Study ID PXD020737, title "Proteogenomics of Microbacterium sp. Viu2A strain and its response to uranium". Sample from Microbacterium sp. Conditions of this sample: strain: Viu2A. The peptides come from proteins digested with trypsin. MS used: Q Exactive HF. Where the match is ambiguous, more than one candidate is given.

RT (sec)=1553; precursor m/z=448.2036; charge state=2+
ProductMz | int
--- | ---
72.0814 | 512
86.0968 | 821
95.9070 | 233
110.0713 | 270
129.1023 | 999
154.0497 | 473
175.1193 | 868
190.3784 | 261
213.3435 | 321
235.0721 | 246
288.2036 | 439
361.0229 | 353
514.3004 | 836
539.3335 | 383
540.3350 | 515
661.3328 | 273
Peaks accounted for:
y1 +R	175.1193
y2 +I	288.2036
y4 +PE	514.3004
y5 +M[+15.9949]	661.3328
b2 +SM[+15.9949]	235.0721
Imm-L/I	86.0968
Peptide call: SM[+15.9949]M[+15.9949]PEIR
Estimated probability: 99%
Could also be: none found
PTMs: oxidation on M2 and oxidation on M3
Error: -1.4 ppm
Matched intensity: 45%
Bonds covered: 4 of 6
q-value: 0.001
Neutral mass: 894.393 Da